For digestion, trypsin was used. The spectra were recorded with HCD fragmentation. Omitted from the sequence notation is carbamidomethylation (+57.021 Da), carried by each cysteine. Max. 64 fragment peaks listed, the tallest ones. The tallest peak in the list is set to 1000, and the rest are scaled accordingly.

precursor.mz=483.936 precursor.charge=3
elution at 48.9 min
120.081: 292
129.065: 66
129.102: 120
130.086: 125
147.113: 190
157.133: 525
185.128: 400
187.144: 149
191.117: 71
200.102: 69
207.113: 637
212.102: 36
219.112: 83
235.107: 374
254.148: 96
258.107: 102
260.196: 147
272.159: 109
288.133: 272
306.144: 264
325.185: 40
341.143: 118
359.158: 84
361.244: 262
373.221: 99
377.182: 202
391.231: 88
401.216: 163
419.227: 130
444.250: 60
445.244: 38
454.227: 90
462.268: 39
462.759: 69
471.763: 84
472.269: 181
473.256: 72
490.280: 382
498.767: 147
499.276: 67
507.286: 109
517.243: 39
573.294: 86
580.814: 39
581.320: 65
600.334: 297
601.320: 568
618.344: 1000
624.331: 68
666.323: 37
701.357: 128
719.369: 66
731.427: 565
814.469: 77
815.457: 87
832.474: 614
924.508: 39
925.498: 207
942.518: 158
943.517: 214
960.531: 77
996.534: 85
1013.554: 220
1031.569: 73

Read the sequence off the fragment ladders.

The precursor at m/z 483.936, charge 3+, has a neutral mass of 1448.786 Da.

Reading from the C-terminal end, the y series starts at water plus a proton (19.018):
y1 147.113: +128.095 = K
y2 260.196: +113.083 = L/I
y3 361.244: +101.048 = T
y4 490.280: +129.036 = E
y5 618.344: +128.064 = Q
y6 731.427: +113.083 = L/I
y7 832.474: +101.047 = T
y9 1031.569: +199.095 = a gap (could be A + Q, in either order)
What is left from the last y ion to MH+: 418.22 = a gap of unknown composition

b ladder, starting at 1.007 for a proton, read from the N-terminus:
b2 185.128: +184.121 = a gap (could be A + L/I, in either order)
b3 272.159: +87.031 = S
b4 419.227: +147.068 = F
b ion 719.369: +300.142 = a gap (could be H + Y, or N + W, in either order)

So far the sequence reads [184.121]SF[199.095]TLQETLK, with masses in place of the unread parts. Leu and Ile weigh the same, so both are written L.

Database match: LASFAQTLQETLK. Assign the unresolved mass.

LA accounts for the 184.121 gap (calc. 184.121).
AQ accounts for the 199.095 gap (calc. 199.096).
Whole peptide: calculated 1448.787 Da, measured 1448.786.

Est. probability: 0.99
Peak annotations: immonium F at 120.081, y1-H2O at 129.102, y1-NH3 at 130.086, y1 at 147.113, a2 at 157.133, b2 at 185.128, int. FA-CO at 191.117, int. AQ at 200.102, int. SF-CO at 207.113, int. FA at 219.112, int. SF at 235.107, b3-H2O at 254.148, int. QE at 258.107, y2 at 260.196, b3 at 272.159, int. ASF-H2O at 288.133, int. ASF at 306.144, int. QET-H2O at 341.143, int. QET at 359.158, y3 at 361.244, int. ASFA at 377.182, a4 at 391.231, b4-H2O at 401.216, b4 at 419.227, y8-H2O^2 at 471.763, y4-H2O at 472.269, y4-NH3 at 473.256, y4 at 490.280, y9-H2O^2 at 507.286, y10-H2O^2 at 580.814, y5-H2O at 600.334, y5-NH3 at 601.320, y5 at 618.344, y11-H2O^2 at 624.331, b7-H2O at 701.357, b7 at 719.369, y6 at 731.427, y7-H2O at 814.469, y7-NH3 at 815.457, y7 at 832.474, y9-H2O at 1013.554, y9 at 1031.569